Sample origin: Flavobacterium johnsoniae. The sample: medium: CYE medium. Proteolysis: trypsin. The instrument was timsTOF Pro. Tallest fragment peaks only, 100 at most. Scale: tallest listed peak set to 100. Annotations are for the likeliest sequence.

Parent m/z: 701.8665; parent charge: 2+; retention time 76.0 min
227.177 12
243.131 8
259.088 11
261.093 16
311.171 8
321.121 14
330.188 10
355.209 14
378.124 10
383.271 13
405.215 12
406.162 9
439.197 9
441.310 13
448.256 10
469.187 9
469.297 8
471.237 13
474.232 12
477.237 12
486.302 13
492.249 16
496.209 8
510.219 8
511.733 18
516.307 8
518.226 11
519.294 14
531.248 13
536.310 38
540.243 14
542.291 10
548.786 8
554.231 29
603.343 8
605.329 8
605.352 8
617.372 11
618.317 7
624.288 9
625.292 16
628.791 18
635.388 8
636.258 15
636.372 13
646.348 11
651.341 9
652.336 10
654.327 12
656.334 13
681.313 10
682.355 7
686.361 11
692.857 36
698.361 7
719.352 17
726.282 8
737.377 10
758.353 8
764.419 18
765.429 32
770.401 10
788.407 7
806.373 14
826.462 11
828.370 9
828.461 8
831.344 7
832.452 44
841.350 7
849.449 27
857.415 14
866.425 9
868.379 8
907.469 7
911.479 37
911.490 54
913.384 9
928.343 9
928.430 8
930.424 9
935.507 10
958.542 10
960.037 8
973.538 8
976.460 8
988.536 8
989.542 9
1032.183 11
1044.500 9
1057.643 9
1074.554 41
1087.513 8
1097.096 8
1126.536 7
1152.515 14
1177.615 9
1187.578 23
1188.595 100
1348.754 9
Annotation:
- y4, 536.31
- y5, 635.39
- y6, 764.42
- y7, 911.49
- y8, 1074.55
- y9, 1188.60
- y10 2+, 651.34
- b4, 492.25
- y5-H2O, 617.37
- b3-H2O, 311.17
- b4-H2O, 474.23
- prec-H2O 2+, 692.86
Ranking:
  TLNYFEVEFIK	very high, 99%
Mods: none
Elemental formula: C68H99N13O19
Calculated mass: 1401.7180 Da
Precursor error: +0.3 ppm
Intensity explained: 25%
Bonds covered: 7 of 10
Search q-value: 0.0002
Source protein: Uncharacterized protein (Fjoh_0657, A5FM81)
Position in protein: 140-150
Organism: Flavobacterium johnsoniae
Observed mass: 1401.718 Da